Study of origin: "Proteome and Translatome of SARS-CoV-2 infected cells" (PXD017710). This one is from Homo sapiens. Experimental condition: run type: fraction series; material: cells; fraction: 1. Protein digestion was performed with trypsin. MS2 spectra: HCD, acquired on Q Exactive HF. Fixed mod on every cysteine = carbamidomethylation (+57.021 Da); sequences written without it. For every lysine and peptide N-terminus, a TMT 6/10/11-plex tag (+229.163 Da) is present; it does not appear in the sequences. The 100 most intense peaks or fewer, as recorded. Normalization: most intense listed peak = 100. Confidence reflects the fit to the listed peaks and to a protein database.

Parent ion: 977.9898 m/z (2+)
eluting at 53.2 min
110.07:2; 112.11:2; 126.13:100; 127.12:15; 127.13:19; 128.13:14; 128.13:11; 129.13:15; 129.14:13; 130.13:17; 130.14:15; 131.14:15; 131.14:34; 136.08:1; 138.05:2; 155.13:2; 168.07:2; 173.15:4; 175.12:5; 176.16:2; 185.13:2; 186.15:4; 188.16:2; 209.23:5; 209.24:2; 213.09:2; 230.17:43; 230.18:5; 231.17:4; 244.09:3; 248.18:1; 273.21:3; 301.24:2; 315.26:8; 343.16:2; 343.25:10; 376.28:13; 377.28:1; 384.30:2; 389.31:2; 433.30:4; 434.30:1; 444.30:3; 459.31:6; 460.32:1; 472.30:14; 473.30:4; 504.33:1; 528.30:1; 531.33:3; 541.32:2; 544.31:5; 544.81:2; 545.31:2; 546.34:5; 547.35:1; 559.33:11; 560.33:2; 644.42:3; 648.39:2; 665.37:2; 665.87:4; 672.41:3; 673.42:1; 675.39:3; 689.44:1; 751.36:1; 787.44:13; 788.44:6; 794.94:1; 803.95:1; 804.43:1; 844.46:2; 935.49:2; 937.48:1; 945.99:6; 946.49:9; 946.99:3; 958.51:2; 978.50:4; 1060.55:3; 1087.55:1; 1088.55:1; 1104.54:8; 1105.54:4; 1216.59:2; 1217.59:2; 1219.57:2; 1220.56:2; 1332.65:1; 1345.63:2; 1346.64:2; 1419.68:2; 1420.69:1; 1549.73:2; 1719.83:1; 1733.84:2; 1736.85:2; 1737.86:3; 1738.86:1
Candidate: LESIDGNEEESM[Oxidation]K
Reliability: 99%
Theoretical neutral mass: 1953.9607 Da
Precursor mass error: +2.2 ppm
Explained intensity: 81%
Source protein: Gem-associated protein 5 (GEMIN5, Q8TEQ6)
Taxon: Homo sapiens
Observed mass: 1953.965 Da
Residues whose order the peaks leave open: S11-M12
Peak annotations: 126.13 is reporter | 127.12 is reporter | 127.13 is reporter | 128.13 is reporter | 128.13 is reporter | 129.13 is reporter | 129.14 is reporter | 130.13 is reporter | 130.14 is reporter | 131.14 is reporter | 131.14 is reporter | 230.17 is whole tag | 231.17 is whole tag 13C | 315.26 is a1 | 343.25 is b1 | 376.28 is y1 | 377.28 is y1 13C | 444.30 is a2 | 459.31 is y2-CH4SO | 460.32 is y2-CH4SO 13C | 472.30 is b2 | 473.30 is b2 13C | 531.33 is a3 | 541.32 is b3-H2O | 546.34 is y3-CH4SO | 547.35 is y3-CH4SO 13C | 559.33 is b3 | 560.33 is b3 13C | 644.42 is a4 | 672.41 is b4 | 673.42 is b4 13C | 675.39 is y4-CH4SO | 787.44 is b5 | 788.44 is b5 13C | 804.43 is y5-CH4SO | 844.46 is b6 | 945.99 is prec-CH4SO++ | 946.49 is prec-CH4SO++ 13C | 946.99 is prec-CH4SO++ 13C2 | 958.51 is b7 | 1087.55 is b8 | 1088.55 is b8 13C | 1104.54 is y8-CH4SO | 1105.54 is y8-CH4SO 13C | 1216.59 is b9 | 1217.59 is b9 13C | 1219.57 is y9-CH4SO | 1220.56 is y9-CH4SO 13C | 1332.65 is y10-CH4SO | 1345.63 is b10 | 1346.64 is b10 13C | 1419.68 is y11-CH4SO | 1420.69 is y11-CH4SO 13C